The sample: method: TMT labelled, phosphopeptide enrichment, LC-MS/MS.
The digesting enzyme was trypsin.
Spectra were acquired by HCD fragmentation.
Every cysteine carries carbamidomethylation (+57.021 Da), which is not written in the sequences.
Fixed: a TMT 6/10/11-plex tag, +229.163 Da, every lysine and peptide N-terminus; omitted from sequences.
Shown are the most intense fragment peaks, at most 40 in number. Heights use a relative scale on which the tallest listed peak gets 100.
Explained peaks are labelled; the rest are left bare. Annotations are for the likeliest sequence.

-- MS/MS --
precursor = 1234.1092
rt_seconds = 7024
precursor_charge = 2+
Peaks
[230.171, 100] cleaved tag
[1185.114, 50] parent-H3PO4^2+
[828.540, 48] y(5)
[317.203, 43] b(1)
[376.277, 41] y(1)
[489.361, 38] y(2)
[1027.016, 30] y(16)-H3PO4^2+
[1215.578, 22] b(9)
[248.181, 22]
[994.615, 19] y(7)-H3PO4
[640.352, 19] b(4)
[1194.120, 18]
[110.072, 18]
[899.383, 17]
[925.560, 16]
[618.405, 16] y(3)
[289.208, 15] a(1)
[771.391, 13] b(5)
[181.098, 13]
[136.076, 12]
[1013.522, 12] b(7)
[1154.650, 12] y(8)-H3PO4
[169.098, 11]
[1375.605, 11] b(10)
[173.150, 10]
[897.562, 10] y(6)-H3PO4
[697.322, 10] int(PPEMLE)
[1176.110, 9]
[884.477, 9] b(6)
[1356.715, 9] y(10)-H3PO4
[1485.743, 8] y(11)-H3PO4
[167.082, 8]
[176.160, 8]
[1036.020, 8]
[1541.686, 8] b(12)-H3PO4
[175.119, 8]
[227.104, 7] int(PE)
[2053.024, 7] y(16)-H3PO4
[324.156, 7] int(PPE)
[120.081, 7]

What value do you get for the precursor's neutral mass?
Computed: 2466.204 Da. Method: (m/z − 1.00728) × 2.

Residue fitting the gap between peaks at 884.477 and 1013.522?
gap=129.045; residue=glutamate (E); residue mass=129.043

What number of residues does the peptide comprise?
17 amino acid residues.

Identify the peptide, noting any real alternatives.
SPPEMLESDCPS[+79.9663]PLELK - 0.99

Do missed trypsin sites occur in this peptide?
Count: 0.

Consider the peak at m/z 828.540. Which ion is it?
m/z 828.540 is labelled y(5), which refers to the last 5 residues (PLELK), charge 1+.